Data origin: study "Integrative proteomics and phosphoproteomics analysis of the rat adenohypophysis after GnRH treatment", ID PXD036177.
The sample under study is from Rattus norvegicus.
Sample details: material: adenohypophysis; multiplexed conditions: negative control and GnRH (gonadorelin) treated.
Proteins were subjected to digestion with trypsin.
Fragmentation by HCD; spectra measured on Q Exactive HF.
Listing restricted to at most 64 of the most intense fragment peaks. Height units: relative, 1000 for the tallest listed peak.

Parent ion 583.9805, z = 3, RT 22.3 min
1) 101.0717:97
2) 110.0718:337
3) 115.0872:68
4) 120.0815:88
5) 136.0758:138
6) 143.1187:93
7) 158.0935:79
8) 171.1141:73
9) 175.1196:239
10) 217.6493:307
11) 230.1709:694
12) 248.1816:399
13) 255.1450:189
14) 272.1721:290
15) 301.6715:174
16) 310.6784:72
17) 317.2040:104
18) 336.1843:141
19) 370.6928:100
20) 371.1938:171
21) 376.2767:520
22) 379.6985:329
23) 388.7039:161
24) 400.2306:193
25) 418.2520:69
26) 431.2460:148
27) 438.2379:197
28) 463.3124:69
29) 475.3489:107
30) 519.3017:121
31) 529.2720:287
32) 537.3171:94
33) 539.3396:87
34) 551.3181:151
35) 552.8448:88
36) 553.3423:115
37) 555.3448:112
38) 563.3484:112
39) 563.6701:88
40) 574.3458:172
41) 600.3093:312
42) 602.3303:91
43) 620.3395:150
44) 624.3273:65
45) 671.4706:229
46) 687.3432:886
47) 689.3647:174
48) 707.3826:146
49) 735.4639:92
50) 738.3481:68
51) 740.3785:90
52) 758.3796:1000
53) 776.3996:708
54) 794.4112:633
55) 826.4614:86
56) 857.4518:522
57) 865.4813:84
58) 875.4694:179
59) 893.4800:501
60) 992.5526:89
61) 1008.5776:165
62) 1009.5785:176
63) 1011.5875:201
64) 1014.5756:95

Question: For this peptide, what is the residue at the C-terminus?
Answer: Arginine [R].

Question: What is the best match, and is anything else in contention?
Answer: [TMT6plex]-TSTTSSVVASAEQPR
Certainty: almost certain

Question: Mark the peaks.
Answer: 101.0717 [immonium Q]; 143.1187 [internal VA-CO]; 158.0935 [y1-NH3]; 171.1141 [internal VA]; 175.1196 [y1]; 230.1709 [cleaved tag]; 255.1450 [y2-NH3]; 272.1721 [y2]; 370.6928 [y7-H2O++]; 379.6985 [y7++]; 400.2306 [y3]; 418.2520 [b2]; 519.3017 [b3]; 529.2720 [y4]; 600.3093 [y5]; 602.3303 [b4-H2O]; 620.3395 [b4]; 687.3432 [y6]; 689.3647 [b5-H2O]; 707.3826 [b5]; 740.3785 [y7-H2O]; 758.3796 [y7]; 776.3996 [b6-H2O]; 794.4112 [b6]; 857.4518 [y8]; 865.4813 [a7]; 875.4694 [b7-H2O]; 893.4800 [b7]; 992.5526 [b8]